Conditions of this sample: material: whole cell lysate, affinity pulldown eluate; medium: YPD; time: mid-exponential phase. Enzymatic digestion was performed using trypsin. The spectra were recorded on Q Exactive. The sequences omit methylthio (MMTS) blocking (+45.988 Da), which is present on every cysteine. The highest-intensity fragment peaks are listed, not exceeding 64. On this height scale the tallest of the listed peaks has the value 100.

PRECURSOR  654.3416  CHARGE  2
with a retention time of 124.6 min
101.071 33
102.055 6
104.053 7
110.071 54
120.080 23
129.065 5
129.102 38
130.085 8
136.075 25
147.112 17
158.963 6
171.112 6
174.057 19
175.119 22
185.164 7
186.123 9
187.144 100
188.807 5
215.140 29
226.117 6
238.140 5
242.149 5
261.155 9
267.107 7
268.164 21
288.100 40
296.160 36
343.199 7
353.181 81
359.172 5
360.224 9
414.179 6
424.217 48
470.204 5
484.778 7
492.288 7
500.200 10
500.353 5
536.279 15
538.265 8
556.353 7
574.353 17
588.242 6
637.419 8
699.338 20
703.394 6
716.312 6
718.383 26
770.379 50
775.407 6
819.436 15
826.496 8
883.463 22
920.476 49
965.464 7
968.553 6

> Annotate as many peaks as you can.
147.112 [y1]; 261.155 [y2]; 360.224 [y3]; 574.353 [y5]; 703.394 [y6]; 965.464 [y8]; 215.140 [b2]; 343.199 [b3]; 129.102 [y1-H2O]; 130.085 [y1-NH3]; 556.353 [y5-H2O]; 538.265 [y9-H2O²⁺]; 588.242 [b5-NH3]; 716.312 [b6-H2O]; 187.144 [a2]; 101.071 [immonium Q]; 102.055 [immonium E]

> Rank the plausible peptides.
TIQCLETIVNK
Certainty: almost certain, 99%

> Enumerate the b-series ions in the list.
b2 and b3.

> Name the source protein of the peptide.
Transcriptional regulatory protein SIN3 (SIN3, P22579), residues 827 to 837.

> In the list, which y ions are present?
y1, y2, y3, y5, y6 and y8.